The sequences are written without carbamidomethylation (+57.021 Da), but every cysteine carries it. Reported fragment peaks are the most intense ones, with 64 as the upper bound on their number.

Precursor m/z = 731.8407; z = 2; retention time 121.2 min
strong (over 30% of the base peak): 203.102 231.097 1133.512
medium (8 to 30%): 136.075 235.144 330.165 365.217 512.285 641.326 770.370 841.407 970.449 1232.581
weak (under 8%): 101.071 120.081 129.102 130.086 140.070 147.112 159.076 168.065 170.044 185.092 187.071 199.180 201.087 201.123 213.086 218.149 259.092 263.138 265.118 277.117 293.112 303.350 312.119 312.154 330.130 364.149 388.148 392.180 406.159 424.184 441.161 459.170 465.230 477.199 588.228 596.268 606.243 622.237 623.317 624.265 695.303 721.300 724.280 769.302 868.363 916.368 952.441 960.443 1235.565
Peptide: TEVYEAEEFFAK - 0.99
Theoretical neutral mass: 1461.6664 Da | Precursor error: +0.3 ppm | Bond coverage: 10 of 11 | Neutral mass: 1461.667 Da | Order taken from the database: T1-E2
Fragment matches:
| m/z | ion |
|---|---|
| 231.097 | b2 |
| 203.102 | a2 |
| 1133.512 | y9 |
| 841.407 | y7 |
| 970.449 | y8 |
| 330.165 | b3 |
| 1232.581 | y10 |
| 365.217 | y3 |
| 136.075 | Imm-Y |
| 512.285 | y4 |
| 235.144 | int(VY-28) |
| 770.370 | y6 |
| 641.326 | y5 |
| 218.149 | y2 |
| 293.112 | int(YE) |
| 120.081 | Imm-F |
| 263.138 | int(VY) |
| 952.441 | y8-18 |
| 147.112 | y1 |
| 129.102 | y1-18 |
| 330.130 | int(EAE) |
| 265.118 | int(YE-28) |
| 201.087 | int(EA) |
| 364.149 | int(YEA) |
| 130.086 | y1-17 |
| 201.123 | y2-17 |
| 259.092 | int(EE) |
| 477.199 | int(AEEF) |
| 392.180 | int(EVY) |
| 312.154 | b3-18 |
| 277.117 | int(EF) |
| 213.086 | b2-18 |
| 406.159 | int(EEF) |
| 388.148 | int(EEF-18) |
| 623.317 | y5-18 |
| 312.119 | int(EAE-18) |
| 424.184 | int(EFF) |
| 459.170 | int(EAEE) |

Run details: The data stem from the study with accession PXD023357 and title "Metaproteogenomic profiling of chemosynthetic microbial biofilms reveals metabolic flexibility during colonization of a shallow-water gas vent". Sample details: organism: microbial mat metagenome (Epsilon- and Gammaproteobacteria); material: filamentous microbial biofilm; setting: shallow-water marine gas vent, about 3 m depth; extract: total protein, Laemmli buffer and urea, in-gel trypsin digest; method: label-free nanoLC-MS/MS, C18, Q Exactive HF, data-dependent acquisition. Proteolysis was carried out with trypsin.